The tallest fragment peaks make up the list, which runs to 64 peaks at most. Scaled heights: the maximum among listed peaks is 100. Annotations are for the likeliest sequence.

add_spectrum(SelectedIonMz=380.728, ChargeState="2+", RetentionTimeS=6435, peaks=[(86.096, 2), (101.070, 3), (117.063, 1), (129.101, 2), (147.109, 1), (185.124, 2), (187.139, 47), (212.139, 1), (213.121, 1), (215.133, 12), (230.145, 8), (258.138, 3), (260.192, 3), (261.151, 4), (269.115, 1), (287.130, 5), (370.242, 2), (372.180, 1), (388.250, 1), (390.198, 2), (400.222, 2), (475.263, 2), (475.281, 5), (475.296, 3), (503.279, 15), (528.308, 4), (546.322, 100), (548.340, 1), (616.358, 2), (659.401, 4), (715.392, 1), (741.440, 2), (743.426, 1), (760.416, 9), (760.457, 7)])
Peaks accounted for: [(147.109, "y1 +K"), (260.192, "y2 +L"), (388.250, "y3 +Q"), (475.281, "y4 +S"), (546.322, "y5 +A"), (659.401, "y6 +I"), (215.133, "b2 +TI"), (129.101, "y1-H2O"), (370.242, "y3-H2O"), (528.308, "y5-H2O"), (187.139, "a2"), (185.124, "internal-IA"), (287.130, "internal-ASQ"), (86.096, "imm L/I"), (101.070, "imm Q")]
Proposed sequence: TIASQLK (high, 99%)
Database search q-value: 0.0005; Neutral mass: 759.441 Da; Order taken from the database: none

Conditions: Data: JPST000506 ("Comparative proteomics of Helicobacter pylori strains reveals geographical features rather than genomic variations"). Sample details: organism: Helicobacter pylori. Proteins were cut into peptides with trypsin.